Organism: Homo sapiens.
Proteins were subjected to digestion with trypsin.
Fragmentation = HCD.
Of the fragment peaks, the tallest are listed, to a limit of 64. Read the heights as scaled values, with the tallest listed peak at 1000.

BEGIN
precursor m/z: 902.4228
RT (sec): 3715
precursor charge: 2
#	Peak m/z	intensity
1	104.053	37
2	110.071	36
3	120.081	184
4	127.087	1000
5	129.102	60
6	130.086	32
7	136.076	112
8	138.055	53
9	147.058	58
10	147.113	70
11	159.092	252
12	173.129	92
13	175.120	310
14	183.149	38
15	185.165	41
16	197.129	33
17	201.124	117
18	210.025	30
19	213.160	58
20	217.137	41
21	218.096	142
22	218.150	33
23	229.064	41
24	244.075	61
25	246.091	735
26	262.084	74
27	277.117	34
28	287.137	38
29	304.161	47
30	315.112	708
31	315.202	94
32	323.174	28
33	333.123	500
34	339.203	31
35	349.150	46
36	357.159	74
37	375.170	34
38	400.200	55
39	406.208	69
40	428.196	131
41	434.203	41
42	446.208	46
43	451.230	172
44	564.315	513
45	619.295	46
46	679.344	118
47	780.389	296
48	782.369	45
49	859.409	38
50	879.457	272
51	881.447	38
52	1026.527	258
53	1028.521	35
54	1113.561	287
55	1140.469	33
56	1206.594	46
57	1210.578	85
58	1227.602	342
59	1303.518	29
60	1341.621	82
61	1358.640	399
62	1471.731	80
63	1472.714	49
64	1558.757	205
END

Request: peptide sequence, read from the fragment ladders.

The precursor m/z of 902.4228 at charge 2+ translates to a neutral mass of 1802.831 Da.

y series (read from the C-terminus; start 19.018, water plus a proton):
y1 175.120: +156.102 = R
y2 304.161: +129.041 = E
y3 451.230: +147.069 = F
y4 564.315: +113.085 = L/I
y5 679.344: +115.029 = D
y6 780.389: +101.045 = T
y7 879.457: +99.068 = V
y8 1026.527: +147.070 = F
y9 1113.561: +87.034 = S
y10 1227.602: +114.041 = N
y11 1358.640: +131.038 = M
y12 1471.731: +113.091 = L/I
y13 1558.757: +87.026 = S
Difference between MH+ and the last y ion: 245.08 = a gap (could be M + N, in either order)

Beginning at a proton (1.007), read the b ions from the N-terminus:
b2 246.091: +245.084 = a gap (could be M + N, in either order)
b3 333.123: +87.032 = S
b4 446.208: +113.085 = L/I

These singly charged ions give only part of the sequence: <gap 245.084>SLMNSFVTDLFER. Leu and Ile weigh the same, so both are written L.

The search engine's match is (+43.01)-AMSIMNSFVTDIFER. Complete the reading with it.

The gap of 245.084 is (+43.01)-AM, calculated 245.083.
Its calculated mass is 1802.833 Da, and the precursor gives 1802.831.

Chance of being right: 99%
Peaks accounted for: 104.053 imm(M) | 120.081 imm(F) | 173.129 int. SI-28 | 175.120 y1 | 201.124 int. SI | 218.096 a2 | 246.091 b2 | 277.117 int. FE | 287.137 y2-17 | 304.161 y2 | 315.112 b3-18 | 333.123 b3 | 349.150 int. NSF | 428.196 b4-18 | 434.203 y3-17 | 446.208 b4 | 451.230 y3 | 564.315 y4 | 679.344 y5 | 780.389 y6 | 879.457 y7 | 1026.527 y8 | 1113.561 y9 | 1210.578 y10-17 | 1227.602 y10 | 1341.621 y11-17 | 1358.640 y11 | 1471.731 y12 | 1558.757 y13